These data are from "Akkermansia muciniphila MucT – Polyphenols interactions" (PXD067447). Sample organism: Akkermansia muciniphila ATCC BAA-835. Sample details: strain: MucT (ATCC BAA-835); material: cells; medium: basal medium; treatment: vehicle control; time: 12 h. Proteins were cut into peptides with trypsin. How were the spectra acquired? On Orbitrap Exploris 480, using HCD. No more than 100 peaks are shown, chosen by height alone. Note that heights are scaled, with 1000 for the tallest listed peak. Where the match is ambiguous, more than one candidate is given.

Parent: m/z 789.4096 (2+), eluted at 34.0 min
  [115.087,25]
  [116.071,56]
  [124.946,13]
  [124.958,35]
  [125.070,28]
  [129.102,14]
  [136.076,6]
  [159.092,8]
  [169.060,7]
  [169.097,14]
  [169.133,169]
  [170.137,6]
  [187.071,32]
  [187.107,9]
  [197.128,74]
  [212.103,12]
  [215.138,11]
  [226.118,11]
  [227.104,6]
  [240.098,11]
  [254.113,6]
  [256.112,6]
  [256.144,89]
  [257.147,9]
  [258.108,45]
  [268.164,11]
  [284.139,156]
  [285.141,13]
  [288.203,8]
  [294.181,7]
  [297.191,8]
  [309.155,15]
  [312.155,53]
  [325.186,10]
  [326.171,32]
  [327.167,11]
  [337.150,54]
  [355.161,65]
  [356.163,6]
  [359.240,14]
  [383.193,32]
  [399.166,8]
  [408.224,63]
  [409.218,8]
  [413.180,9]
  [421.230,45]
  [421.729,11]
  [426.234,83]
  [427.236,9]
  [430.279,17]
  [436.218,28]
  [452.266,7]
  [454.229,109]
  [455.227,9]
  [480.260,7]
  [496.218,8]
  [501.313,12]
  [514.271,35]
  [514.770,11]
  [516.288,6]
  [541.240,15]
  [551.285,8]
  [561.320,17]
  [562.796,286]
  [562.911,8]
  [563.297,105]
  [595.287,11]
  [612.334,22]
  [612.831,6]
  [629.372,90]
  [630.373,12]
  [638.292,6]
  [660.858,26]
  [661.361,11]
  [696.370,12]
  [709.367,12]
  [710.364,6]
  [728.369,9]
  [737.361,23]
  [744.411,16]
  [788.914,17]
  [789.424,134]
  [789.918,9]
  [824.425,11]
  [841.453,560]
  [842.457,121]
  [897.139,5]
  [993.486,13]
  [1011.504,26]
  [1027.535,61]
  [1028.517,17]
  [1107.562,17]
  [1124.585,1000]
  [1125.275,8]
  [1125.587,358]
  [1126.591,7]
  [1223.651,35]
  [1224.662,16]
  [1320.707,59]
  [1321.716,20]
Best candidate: EGAPVPWPDQAAARL 0.99
Chemical formula: C71H108N20O21
Calculated mass: 1576.7998 Da
Error: +3.1 ppm
Cleavages seen: 11 of 14
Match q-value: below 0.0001
Source protein: Sulfatase (Amuc_1755, B2UML7)
Residues: 548-562
Protein's organism: Akkermansia muciniphila
Precursor neutral mass: 1576.805 Da
Stretches of unproven order: E1-G2, P8-D9, R14-L15
Interpreted peaks:
1124.59 → y10
841.45 → y8
1125.59 → y10 M+1
562.80 → y10^2
169.13 → internal PV-28
284.14 → internal PW
842.46 → y8 M+1
454.23 → b5
563.30 → y10^2 M+1
629.37 → y6
256.14 → internal PW-28
426.23 → a5
197.13 → internal PV
355.16 → b4
1027.54 → y9
1320.71 → y12
337.15 → b4-18
258.11 → b3
421.23 → y8^2
514.27 → y9^2
1223.65 → y11
187.07 → b2
436.22 → b5-18
660.86 → y12^2
737.36 → b7
612.33 → y11^2
1321.72 → y12 M+1
1107.56 → y10-17
430.28 → y4
1224.66 → y11 M+1
169.10 → internal AP
359.24 → y3
285.14 → internal PW M+1
696.37 → y13^2
709.37 → a7
630.37 → y6 M+1
501.31 → y5
514.77 → y9^2 M+1
661.36 → y12^2 M+1
226.12 → internal GAP
240.10 → b3-18
327.17 → a4
421.73 → y8^2 M+1
824.43 → y8-17
268.16 → internal APV
325.19 → internal GAPV
427.24 → a5 M+1
257.15 → internal PW-28 M+1
159.09 → immonium W
496.22 → internal PWPD
551.29 → b6
399.17 → internal WPD
288.20 → y2
480.26 → internal PVPW
169.06 → b2-18
294.18 → internal PVP
1126.59 → y10 M+2
710.36 → a7 M+1
356.16 → b4 M+1
612.83 → y11^2 M+1
170.14 → internal PV-28 M+1